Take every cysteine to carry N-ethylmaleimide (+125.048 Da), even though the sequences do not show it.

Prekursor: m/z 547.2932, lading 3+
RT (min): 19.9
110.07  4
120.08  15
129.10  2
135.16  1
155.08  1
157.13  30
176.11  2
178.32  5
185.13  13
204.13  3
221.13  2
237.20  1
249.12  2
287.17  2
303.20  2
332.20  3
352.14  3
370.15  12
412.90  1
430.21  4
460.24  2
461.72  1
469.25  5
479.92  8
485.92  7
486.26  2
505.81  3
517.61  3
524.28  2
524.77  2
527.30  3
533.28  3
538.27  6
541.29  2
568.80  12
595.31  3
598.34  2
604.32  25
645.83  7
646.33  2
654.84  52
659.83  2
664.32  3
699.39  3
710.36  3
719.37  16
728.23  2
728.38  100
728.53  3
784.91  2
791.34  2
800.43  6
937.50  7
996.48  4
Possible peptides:
1. ALFTAAQHTTASHRK (confident, 99%)
Mods: none
Theoretical neutral mass: 1638.8590 Da
Termini: one end was not made by the enzyme
Annotation: {"527.30": "y4", "598.34": "y5", "699.39": "y6", "800.43": "y7", "937.50": "y8", "469.25": "y8²⁺", "533.28": "y9²⁺", "568.80": "y10²⁺", "604.32": "y11²⁺", "654.84": "y12²⁺", "728.38": "y13²⁺", "485.92": "y13³⁺", "784.91": "y14²⁺", "185.13": "b2", "332.20": "b3", "129.10": "y1-H2O", "460.24": "y8-H2O²⁺", "524.28": "y9-H2O²⁺", "524.77": "y9-NH3²⁺", "595.31": "y11-H2O²⁺", "645.83": "y12-H2O²⁺", "646.33": "y12-NH3²⁺", "719.37": "y13-H2O²⁺", "157.13": "a2", "541.29": "p-H2O³⁺", "221.13": "int(FT-CO)", "249.12": "int(FT)", "110.07": "H immonium", "120.08": "F immonium"}

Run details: The study covers Yarrowia lipolytica and Rhodotorula toruloides. Experimental condition: strain: IFO0880; material: cells; method: label-free data-dependent acquisition, Orbitrap Fusion Lumos. Enzyme used for proteolysis: trypsin. Fragmentation = HCD.